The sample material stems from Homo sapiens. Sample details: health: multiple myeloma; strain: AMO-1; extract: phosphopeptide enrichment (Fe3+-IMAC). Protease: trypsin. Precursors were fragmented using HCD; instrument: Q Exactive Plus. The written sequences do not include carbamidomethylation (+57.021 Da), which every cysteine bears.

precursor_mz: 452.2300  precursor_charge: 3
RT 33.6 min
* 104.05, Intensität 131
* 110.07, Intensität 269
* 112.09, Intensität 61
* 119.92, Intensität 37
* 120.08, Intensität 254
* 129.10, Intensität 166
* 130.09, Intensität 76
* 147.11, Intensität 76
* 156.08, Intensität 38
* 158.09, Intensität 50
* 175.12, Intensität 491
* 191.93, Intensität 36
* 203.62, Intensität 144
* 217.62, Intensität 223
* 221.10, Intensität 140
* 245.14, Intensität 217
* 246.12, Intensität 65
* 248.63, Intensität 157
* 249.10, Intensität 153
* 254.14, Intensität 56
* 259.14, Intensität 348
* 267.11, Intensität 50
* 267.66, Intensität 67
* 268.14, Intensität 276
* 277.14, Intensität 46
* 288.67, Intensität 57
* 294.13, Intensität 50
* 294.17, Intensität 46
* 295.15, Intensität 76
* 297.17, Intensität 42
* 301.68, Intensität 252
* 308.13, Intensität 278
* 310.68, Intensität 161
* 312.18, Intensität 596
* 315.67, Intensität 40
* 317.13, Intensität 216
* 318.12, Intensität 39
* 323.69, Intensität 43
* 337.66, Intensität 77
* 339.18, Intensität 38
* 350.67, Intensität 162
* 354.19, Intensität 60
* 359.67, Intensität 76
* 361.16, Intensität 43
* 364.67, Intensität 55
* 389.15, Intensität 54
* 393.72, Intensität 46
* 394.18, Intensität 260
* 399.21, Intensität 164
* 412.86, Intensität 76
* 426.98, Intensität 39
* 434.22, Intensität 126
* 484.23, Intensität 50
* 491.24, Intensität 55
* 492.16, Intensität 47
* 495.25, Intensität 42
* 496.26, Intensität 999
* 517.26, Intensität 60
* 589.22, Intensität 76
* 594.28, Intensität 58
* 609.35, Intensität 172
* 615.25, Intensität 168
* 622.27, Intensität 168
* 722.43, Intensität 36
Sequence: RAS[Phospho]HTLLPSHR (prob. 98%)
Modifications: phosphorylation on S3; Chemical formula: C54H92N21O18P; Error: +1.1 ppm; Matched intensity: 50%; Backbone bonds with an ion: 6 of 10; Protein: Apoptotic chromatin condensation inducer in the nucleus (ACIN1, Q9UKV3); Position in protein: 559-569; Organism: Homo sapiens; Measured neutral mass: 1353.668 Da
Fragment matches: 175.12 y1, 312.18 y2, 399.21 y3, 496.26 y4, 248.63 y4 2+, 609.35 y5, 722.43 y6, 317.13 b5 2+, 158.09 y1-NH3, 294.17 y2-H2O, 295.15 y2-NH3, 297.17 b3-H3PO4, 434.22 b4-H3PO4, 217.62 b4-H3PO4 2+, 268.14 b5-H3PO4 2+, 308.13 b5-H2O 2+, 364.67 b6-H2O 2+, 110.07 immonium H, 112.09 immonium R-NH3